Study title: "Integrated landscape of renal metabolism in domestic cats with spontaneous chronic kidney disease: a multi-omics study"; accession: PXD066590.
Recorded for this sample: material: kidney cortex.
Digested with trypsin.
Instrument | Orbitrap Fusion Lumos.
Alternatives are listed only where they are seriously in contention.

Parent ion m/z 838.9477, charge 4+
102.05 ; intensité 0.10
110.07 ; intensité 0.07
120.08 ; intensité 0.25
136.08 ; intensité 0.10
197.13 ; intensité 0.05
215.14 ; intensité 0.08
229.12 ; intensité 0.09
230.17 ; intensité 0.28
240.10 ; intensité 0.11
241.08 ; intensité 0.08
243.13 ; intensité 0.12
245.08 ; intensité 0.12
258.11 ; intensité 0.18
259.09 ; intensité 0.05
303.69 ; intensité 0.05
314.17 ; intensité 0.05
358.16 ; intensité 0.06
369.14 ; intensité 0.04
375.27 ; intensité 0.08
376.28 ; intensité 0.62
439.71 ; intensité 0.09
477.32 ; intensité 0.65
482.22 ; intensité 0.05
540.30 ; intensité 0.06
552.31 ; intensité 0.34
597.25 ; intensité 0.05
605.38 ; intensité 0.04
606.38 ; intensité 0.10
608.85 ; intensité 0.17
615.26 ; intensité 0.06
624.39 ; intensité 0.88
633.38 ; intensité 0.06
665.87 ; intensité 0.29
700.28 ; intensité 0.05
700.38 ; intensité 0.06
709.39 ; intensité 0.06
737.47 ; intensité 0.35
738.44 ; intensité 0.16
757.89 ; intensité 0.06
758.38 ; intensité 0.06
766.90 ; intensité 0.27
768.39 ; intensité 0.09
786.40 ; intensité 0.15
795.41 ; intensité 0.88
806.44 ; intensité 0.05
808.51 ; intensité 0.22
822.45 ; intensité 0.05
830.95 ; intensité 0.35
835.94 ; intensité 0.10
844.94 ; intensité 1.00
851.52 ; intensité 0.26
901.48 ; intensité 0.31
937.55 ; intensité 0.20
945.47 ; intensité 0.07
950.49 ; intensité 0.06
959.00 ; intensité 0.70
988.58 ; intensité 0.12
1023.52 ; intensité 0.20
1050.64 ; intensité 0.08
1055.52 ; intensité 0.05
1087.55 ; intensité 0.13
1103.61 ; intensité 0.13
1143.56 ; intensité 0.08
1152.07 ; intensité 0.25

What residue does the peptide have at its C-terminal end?
Lysine (K)

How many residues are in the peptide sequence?
It has 25 residues.

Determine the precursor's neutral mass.
The expression (m/z − 1.00728) × 4 evaluates to 3351.762 Da.

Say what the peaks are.
102.05 is E immonium | 110.07 is H immonium | 120.08 is F immonium | 215.14 is int EL-CO | 229.12 is int DI | 230.17 is tag ion | 240.10 is int EQ-H2O | 243.13 is int EL | 245.08 is int DE | 258.11 is int EQ | 303.69 is y3-H2O++ | 314.17 is int LEA | 358.16 is int LDE | 376.28 is y1 | 477.32 is y2 | 552.31 is b7++ | 606.38 is y3-H2O | 608.85 is b8++ | 624.39 is y3 | 665.87 is b9++ | 700.38 is b10-H2O++ | 709.39 is b10++ | 737.47 is y4 | 738.44 is b4 | 757.89 is b11-H2O++ | 758.38 is b11-NH3++ | 766.90 is b11++ | 786.40 is b12-H2O++ | 795.41 is b12++ | 808.51 is y5 | 835.94 is b13-H2O++ | 844.94 is b13++ | 851.52 is b5 | 901.48 is b14++ | 937.55 is y6 | 950.49 is b15-NH3++ | 959.00 is b15++ | 988.58 is b6 | 1023.52 is b16++ | 1050.64 is y7 | 1087.55 is b17++ | 1103.61 is b7 | 1143.56 is b18-NH3++ | 1152.07 is b18++

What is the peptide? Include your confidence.
1) (+229.16)-TFFILHDINSDGVLDEQELEALFTK(+229.16) - 0.99

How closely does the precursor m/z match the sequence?
Error in ppm: -0.8 (calculated m/z 838.9484).